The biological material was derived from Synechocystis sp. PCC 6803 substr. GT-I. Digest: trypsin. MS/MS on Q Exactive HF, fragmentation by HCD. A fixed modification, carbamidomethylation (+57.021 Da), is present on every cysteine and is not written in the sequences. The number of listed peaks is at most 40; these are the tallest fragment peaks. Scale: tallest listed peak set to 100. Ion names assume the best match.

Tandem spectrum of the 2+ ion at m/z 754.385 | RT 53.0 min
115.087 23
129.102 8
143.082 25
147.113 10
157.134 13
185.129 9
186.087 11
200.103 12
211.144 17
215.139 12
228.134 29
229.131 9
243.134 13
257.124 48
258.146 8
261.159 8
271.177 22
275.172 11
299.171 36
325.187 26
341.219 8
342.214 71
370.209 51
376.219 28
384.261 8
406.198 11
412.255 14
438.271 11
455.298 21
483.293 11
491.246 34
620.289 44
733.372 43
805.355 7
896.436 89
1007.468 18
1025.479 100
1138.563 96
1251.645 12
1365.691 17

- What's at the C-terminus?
  K (lysine).

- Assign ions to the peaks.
    147.113 y1
  275.172 y2
  376.219 y3
  491.246 y4
  620.289 y5
  733.372 y6
  896.436 y7
  1025.479 y8
  1138.563 y9
  1251.645 y10
  1365.691 y12
  143.082 b2
  200.103 b3
  257.124 b4
  370.209 b5
  483.293 b6
  129.102 y1-H2O
  258.146 y2-NH3
  1007.468 y8-H2O
  115.087 a2
  229.131 a4
  342.214 a5
  455.298 a6
  186.087 int. AGG
  215.139 int. LE-CO
  228.134 int. GGL
  243.134 int. LE
  299.171 int. AGGL
  341.219 int. GGLL
  406.198 int. LEY

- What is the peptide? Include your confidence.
    AAGGLLEYIEDTQK - firm

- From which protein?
  DNA mismatch repair protein MutS (mutS, P73769), residues 269 to 282.

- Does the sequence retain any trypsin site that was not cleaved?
  None present.

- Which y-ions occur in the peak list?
  y1, y2, y3, y4, y5, y6, y7, y8, y9, y10 and y12.

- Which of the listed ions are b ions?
  b2, b3, b4, b5 and b6.